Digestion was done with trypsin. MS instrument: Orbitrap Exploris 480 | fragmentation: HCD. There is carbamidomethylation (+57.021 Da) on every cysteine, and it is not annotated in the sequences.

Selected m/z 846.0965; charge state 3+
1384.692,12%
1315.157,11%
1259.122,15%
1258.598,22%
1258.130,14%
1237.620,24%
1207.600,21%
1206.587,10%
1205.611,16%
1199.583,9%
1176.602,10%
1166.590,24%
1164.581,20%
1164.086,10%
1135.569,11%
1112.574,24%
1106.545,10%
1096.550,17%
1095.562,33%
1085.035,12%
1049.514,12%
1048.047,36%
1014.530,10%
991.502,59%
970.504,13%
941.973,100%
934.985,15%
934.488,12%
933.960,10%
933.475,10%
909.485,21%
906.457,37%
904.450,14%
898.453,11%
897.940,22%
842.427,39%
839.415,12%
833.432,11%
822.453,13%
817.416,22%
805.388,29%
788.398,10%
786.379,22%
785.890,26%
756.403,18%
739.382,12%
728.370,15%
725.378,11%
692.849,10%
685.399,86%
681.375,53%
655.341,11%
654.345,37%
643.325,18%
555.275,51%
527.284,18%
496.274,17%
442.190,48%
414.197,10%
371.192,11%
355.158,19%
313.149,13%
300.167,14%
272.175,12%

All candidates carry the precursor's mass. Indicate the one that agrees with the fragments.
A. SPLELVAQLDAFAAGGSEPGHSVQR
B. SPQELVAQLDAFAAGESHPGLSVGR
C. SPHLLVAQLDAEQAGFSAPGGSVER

Option B. Matched b and y ion counts: 1 for A, 22 for B and 1 for C.

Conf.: high, 99%
Fragment annotation: 685.399 (y7+); 822.453 (y8+ +H); 909.485 (y9+ +S); 1095.562 (y11+ +GE); 1166.590 (y12+ +A); 1237.620 (y13+ +A); 1384.692 (y14+ +F); 692.849 (y14++); 728.370 (y15++ +A); 785.890 (y16++ +D); 842.427 (y17++ +L); 906.457 (y18++ +Q); 941.973 (y19++ +A); 991.502 (y20++ +V); 1048.047 (y21++ +L); 1112.574 (y22++ +E); 1176.602 (y23++ +Q); 313.149 (b3+ +SPQ); 442.190 (b4+ +E); 555.275 (b5+ +L); 654.345 (b6+ +V); 725.378 (b7+ +A); 833.432 (y17-H2O++); 897.940 (y18-NH3++); 933.475 (y19-NH3++); 1135.569 (b11-NH3+); 414.197 (a4+); 527.284 (a5+); 355.158 (internal PQE); 371.192 (internal QEL)